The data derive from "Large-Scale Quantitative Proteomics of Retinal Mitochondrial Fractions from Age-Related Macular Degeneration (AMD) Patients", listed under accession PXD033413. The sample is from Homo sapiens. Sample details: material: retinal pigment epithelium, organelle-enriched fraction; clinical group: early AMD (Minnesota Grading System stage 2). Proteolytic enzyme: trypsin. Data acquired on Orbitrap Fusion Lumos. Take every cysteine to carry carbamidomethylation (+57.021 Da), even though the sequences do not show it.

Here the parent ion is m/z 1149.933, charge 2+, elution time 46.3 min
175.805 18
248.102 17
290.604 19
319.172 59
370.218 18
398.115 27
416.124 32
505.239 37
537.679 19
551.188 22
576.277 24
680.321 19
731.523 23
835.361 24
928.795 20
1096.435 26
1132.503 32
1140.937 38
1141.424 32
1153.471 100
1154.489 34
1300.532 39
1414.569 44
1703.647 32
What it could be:
* QCSGYCENFGTCQMAADGSR (90%)
Chemical formula: C89H135N29O35S4
Explained intensity: 67%
Backbone bonds with an ion: 9 of 19
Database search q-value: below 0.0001
Source protein: Prolow-density lipoprotein receptor-related protein 1 (LRP1, Q07954)
Protein positions: 4307-4326
Protein's organism: Homo sapiens
Annotated peaks:
1153.471,y11
319.172,y3
1414.569,y13
1300.532,y12
1140.937,parent-H2O++
505.239,y5
416.124,b4-NH3
1141.424,parent-NH3++
1703.647,y15
1096.435,y10
576.277,y6
835.361,y8
551.188,int(CENF)